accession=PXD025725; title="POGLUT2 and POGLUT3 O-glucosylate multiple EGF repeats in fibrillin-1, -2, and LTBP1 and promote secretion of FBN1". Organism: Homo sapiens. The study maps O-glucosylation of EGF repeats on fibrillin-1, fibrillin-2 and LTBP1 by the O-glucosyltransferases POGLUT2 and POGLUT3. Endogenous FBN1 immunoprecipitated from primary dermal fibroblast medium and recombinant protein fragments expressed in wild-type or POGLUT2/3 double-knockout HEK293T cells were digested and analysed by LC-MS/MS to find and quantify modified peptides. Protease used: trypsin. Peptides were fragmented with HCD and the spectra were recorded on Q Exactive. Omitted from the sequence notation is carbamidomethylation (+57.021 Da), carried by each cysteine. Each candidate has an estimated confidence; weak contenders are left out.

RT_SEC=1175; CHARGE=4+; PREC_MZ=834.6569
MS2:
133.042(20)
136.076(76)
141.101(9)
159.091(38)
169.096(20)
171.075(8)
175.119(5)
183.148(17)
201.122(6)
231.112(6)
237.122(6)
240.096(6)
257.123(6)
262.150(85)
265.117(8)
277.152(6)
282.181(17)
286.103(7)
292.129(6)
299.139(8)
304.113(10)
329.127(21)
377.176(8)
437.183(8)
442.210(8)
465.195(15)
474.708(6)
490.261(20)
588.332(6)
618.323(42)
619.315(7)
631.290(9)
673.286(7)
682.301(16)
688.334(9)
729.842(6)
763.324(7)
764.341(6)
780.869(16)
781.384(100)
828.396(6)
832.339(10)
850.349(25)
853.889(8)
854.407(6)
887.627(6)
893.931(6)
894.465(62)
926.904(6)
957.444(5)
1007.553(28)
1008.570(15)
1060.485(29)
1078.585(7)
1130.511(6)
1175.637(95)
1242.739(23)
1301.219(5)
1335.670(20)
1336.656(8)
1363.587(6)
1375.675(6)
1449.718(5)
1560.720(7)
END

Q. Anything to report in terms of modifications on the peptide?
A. No reportable modification.

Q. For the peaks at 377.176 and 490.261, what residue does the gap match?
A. The gap equals 113.085 and corresponds to leucine or isoleucine (L/I), which has a residue mass of 113.084.

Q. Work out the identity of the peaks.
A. y1 +R 175.119, y2 +S 262.150, y3 +D 377.176, y4 +I 490.261, y5 +Q 618.323, y6 +Y 781.384, y7 +L 894.465, y8 +L 1007.553, y9 +A 1078.585, y10 +P 1175.637, y10^2 588.332, y11 +C 1335.670, b7 763.324, b8 +S 850.349, b10 +PI 1060.485, b13 +STD 1363.587, b13^2 682.301, y4-17^2 237.122, b8-18 832.339, b9-18^2 465.195, b13-18^2 673.286, b14-18^2 729.842, b16-18^2 853.889, a2 299.139, internal-PA-28 141.101, internal-PA 169.096, internal-IS 201.122, internal-TY 265.117, internal-YL 277.152, internal-PAL 282.181, internal-STD-18 286.103, internal-YQ 292.129, internal-STD 304.113, internal-CPA 329.127, internal-YLC 437.183, internal-LCPA 442.210, imm. C(cam) 133.042, imm. Y 136.076

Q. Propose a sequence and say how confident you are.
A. YYGHGANSPISTDLFTYLCPALLYQIDSR
Estimated probability: 99%
Other candidates: n/a

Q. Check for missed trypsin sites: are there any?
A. There are none.